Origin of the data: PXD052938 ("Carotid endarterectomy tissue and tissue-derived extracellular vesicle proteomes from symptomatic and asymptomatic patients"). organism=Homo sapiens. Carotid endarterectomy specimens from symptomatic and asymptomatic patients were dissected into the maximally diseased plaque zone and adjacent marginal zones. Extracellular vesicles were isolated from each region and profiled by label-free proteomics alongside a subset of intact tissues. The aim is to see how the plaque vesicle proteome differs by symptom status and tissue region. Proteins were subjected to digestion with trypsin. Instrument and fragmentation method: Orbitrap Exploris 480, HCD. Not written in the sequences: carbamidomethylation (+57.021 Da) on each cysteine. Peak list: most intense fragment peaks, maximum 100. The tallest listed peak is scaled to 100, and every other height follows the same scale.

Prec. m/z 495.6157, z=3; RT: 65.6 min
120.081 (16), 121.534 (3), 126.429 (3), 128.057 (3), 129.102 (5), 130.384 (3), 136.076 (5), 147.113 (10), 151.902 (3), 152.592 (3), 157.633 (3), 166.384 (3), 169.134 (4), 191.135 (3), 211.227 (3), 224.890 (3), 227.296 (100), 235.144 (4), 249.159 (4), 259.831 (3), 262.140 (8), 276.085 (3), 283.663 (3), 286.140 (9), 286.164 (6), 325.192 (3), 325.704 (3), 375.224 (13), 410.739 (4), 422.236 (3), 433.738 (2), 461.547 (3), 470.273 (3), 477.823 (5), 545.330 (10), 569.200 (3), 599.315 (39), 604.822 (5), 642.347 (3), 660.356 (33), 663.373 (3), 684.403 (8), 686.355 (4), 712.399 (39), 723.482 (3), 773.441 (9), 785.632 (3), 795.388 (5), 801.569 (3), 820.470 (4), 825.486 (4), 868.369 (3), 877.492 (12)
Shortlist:
- IRAEELLDGILDK (confident)
Modified residues: none | Chemical formula: C65H113N17O22 | Calculated mass: 1483.8246 Da | Precursor mass error: +0.4 ppm | Explained intensity: 44% | Bond coverage: 8 of 12 | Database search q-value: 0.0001 | Protein: N-acetylneuraminate lyase (NPL, Q9BXD5) | Protein positions: 153-165 | Taxon: Homo sapiens | Precursor neutral mass: 1483.825 Da
What each peak is:
| m/z | ion |
|---|---|
| 599.315 | b5 |
| 712.399 | b6 |
| 660.356 | y6 |
| 375.224 | y3 |
| 545.330 | y5 |
| 147.113 | y1 |
| 286.140 | LDG internal |
| 773.441 | y7 |
| 262.140 | y2 |
| 684.403 | a6 |
| 129.102 | y1-H2O |
| 825.486 | b7 |
| 470.273 | b4 |
| 642.347 | y6-H2O |